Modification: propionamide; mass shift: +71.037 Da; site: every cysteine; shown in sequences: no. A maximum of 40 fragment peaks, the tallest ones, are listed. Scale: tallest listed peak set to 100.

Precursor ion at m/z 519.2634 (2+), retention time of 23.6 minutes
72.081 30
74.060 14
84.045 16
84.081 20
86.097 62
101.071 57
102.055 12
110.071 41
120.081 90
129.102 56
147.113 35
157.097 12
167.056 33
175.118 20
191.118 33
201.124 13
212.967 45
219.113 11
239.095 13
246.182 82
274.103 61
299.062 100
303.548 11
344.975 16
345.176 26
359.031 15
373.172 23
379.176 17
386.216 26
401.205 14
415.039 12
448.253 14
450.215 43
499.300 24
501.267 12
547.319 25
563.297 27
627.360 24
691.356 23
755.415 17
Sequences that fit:
#1 FAQQIAGM[+15.9949]R (99%)
Formula: C44H72N14O13S
Explained intensity: 40%
Cleavages seen: 6 of 8
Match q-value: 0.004
Source protein: Ras-related protein Rab-12 (RAB12, A0AAA9S5W8)
Residues: 255-263
Species: Bos taurus
Measured neutral mass: 1036.512 Da
Residues whose order the peaks leave open: F1-A2, G7-M8
Marked peaks: 175.118 = y1 | 379.176 = y3 | 450.215 = y4 | 563.297 = y5 | 691.356 = y6 | 219.113 = b2 | 386.216 = y4-64 | 499.300 = y5-64 | 627.360 = y6-64 | 755.415 = y7-64 | 191.118 = a2 | 84.045 = immonium Q-17 | 86.097 = immonium L/I | 101.071 = immonium Q | 120.081 = immonium F

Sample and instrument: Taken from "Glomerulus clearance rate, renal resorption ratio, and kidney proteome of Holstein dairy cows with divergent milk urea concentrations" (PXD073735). Origin (species): Bos taurus. Experimental condition: strain: German Holstein; material: kidney cortex and medulla; medium: total mixed ration, 15% crude protein. Proteolytic enzyme: trypsin. These spectra were measured on Q Exactive HF.